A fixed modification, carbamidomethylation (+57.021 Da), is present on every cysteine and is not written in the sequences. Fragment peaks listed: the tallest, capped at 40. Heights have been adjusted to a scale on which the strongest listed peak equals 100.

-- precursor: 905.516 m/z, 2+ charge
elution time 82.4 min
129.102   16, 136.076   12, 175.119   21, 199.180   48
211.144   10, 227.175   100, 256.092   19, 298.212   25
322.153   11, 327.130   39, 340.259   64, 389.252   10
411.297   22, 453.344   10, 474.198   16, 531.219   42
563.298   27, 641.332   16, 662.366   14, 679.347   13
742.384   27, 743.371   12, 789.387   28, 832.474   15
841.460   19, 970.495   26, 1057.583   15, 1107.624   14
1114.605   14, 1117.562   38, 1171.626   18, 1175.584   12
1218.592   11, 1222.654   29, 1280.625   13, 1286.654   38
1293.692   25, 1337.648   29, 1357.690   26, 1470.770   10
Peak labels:
| m/z | ion |
|---|---|
| 175.119 | y1 |
| 199.180 | a2 |
| 227.175 | b2 |
| 298.212 | internal-ILA |
| 322.153 | y2 |
| 327.130 | internal-N(deam)GGP |
| 340.259 | b3 |
| 411.297 | internal-IILA |
| 453.344 | b4 |
| 563.298 | y4 |
| 662.366 | y5 |
| 679.347 | y13 2+ |
| 832.474 | y7 |
| 1057.583 | y9 |
| 1107.624 | y11-CH4SO |
| 1114.605 | y10 |
| 1171.626 | y11 |
| 1222.654 | y12-CH4SO |
| 1286.654 | y12 |
| 1293.692 | y13-CH4SO |
| 1357.690 | y13 |
| 1470.770 | y14 |
Match: LIILAN(deam)GGPQGLVQIM(ox)R, secure, 99%
Mods: deamidation on N6 and oxidation on M16
Share of listed intensity explained: 63%
Source protein: Junction plakoglobin (Jup, Q02257)
Location: 304-320
Organism: Mus musculus
Precursor neutral mass: 1809.017 Da
Residues whose order the peaks leave open: P9-Q10, G11-L12, Q14-I15

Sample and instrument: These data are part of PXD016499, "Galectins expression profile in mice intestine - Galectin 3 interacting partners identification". The sample comes from Mus musculus. Conditions of this sample: strain: C57BL/6; material: jejunum enterocytes. The protein sample was treated with trypsin for digestion. Fragmentation: HCD.